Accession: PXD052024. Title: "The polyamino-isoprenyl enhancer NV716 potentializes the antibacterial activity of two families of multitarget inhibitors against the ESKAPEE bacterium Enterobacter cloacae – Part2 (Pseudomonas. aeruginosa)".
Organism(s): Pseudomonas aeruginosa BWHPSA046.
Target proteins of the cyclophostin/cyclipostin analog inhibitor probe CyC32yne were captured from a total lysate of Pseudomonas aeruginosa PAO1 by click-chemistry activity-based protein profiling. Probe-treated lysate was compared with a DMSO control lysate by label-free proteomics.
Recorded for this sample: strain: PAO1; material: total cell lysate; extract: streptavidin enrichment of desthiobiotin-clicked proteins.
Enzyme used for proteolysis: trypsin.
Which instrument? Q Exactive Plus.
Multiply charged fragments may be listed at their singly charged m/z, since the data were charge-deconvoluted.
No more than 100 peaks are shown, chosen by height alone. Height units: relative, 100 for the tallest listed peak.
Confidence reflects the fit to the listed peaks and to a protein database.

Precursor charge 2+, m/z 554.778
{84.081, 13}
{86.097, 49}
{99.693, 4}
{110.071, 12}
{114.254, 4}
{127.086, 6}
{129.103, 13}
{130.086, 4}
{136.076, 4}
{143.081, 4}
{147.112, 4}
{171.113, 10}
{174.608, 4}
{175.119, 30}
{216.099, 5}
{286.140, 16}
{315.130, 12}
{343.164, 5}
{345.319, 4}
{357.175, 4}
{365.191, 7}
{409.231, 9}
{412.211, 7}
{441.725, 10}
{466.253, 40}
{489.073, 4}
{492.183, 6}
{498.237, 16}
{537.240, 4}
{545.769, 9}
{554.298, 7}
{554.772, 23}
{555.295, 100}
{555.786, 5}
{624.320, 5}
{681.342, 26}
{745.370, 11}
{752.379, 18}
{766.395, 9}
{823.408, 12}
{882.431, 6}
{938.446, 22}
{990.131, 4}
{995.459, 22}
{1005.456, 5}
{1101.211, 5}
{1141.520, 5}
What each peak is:
175.119 y1
466.253 y3
681.342 y5
752.379 y6
823.408 y7
412.211 y7^2+
938.446 y8
995.459 y9
498.237 y9^2+
171.113 b2
286.140 b3
357.175 b4
545.769 precursor-H2O^2+
143.081 internal-AA
216.099 internal-SQ
315.130 internal-GDAA
86.097 imm(L/I)
110.071 imm(H)
Peptide call: LGDAASQPH[+57.0215]R
Probability: 70%
Lower-ranked matches: none
Observed mass: 1107.541 Da